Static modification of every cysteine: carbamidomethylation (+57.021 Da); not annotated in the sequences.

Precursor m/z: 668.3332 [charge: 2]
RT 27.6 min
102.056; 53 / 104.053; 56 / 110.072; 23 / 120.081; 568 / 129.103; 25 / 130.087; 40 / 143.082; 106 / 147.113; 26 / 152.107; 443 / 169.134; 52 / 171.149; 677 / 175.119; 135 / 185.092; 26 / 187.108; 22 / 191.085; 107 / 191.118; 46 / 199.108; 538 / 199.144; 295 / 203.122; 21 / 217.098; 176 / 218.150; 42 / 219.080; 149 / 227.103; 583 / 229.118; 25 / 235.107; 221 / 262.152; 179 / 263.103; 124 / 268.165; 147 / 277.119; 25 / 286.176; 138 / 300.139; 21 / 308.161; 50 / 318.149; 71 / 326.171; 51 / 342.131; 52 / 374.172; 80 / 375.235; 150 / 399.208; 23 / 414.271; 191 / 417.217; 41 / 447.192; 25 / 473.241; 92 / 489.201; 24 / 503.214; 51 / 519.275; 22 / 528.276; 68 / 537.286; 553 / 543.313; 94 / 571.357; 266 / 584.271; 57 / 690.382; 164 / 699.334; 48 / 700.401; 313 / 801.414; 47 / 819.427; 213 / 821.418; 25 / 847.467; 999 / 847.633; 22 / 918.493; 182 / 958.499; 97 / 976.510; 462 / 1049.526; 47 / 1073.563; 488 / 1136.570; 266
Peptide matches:
- FDPEFEK(+68.03)ISR [almost certain]
PTMs: crotonylation on K7
Molecular formula: C62H90N14O19
Monoisotopic mass: 1334.6507 Da
Precursor error: +0.9 ppm
Share of listed intensity explained: 60%
Bonds covered: 8 of 9
Residues the ladder does not order: F1-D2
Ion assignments: 175.119 is y1, 262.152 is y2, 375.235 is y3, 571.357 is y4, 700.401 is y5, 847.467 is y6, 976.510 is y7, 1073.563 is y8, 537.286 is y8++, 263.103 is b2, 489.201 is b4, 958.499 is y7-H2O, 528.276 is y8-H2O++, 235.107 is a2, 199.108 is internal PE-CO, 227.103 is internal PE, 277.119 is internal EF, 308.161 is internal EK(+68.03)-H2O, 326.171 is internal EK(+68.03), 342.131 is internal DPE, 374.172 is internal PEF, 473.241 is internal FEK(+68.03), 503.214 is internal PEFE, 699.334 is internal PEFEK(+68.03), 102.056 is immonium E, 120.081 is immonium F

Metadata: The sample analysed here came from Escherichia coli. Whole-cell protein digested with trypsin; crotonyl-lysine peptides enriched with anti-crotonyl resin; nanoLC on a 15 cm C18 column with a 40 min gradient; NSI Q Exactive Plus MS/MS. Sample details: material: whole-cell protein; genotype: wild type; extract: crotonyl-lysine peptide enrichment. Digestion enzyme: trypsin. The technique used to fragment the peptides was HCD.